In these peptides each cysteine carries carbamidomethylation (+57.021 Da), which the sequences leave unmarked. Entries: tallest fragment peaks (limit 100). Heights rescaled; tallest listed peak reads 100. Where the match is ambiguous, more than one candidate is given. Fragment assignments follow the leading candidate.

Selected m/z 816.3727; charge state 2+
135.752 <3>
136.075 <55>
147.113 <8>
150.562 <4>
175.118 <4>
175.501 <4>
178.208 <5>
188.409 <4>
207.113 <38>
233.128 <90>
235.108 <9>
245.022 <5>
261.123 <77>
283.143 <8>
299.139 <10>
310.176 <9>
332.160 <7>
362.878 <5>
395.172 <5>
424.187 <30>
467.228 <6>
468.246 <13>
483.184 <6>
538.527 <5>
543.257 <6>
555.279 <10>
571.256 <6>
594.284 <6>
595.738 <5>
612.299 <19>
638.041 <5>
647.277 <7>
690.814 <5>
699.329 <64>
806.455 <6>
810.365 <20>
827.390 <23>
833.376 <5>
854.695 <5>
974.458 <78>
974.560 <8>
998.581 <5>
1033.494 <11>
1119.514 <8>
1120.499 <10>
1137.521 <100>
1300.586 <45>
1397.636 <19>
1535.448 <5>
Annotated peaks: 147.11 [y_1 +K] | 310.18 [y_2 +Y] | 468.25 [y_4 +GT] | 555.28 [y_5 +S] | 612.30 [y_6 +G] | 699.33 [y_7 +S] | 827.39 [y_8 +Q] | 974.46 [y_9 +F] | 1137.52 [y_10 +Y] | 1300.59 [y_11 +Y] | 1397.64 [y_12 +P] | 235.11 [b_2 +YA] | 332.16 [b_3 +P] | 594.28 [y_6-H2O] | 810.37 [y_8-NH3] | 1119.51 [y_10-H2O] | 1120.50 [y_10-NH3] | 690.81 [y_12-NH3(2+)] | 207.11 [a_2] | 233.13 [internal PY-CO] | 261.12 [internal PY] | 424.19 [internal PYY] | 571.26 [internal PYYF] | 136.08 [immonium Y]
Possible peptides:
- YAPYYFQSGSGTYK (99%)
Mods: none
Molecular formula: C78H102N16O23
Calculated mass: 1630.7304 Da
Explained intensity: 84%
Bond coverage: 11 of 13
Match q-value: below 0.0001
Source protein: Two component regulator three Y domain protein (Fjoh_0602, A5FMD2)
Precursor neutral mass: 1630.731 Da
Order taken from the database: Y1-A2, G11-T12

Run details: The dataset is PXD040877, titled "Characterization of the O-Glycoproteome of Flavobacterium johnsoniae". Sample source (organism): Flavobacterium johnsoniae UW101. Conditions of this sample: strain: UW101; extract: SDS-PAGE gel bands, trypsin digest. Enzyme used for proteolysis: trypsin. Instrument | Orbitrap Fusion Lumos.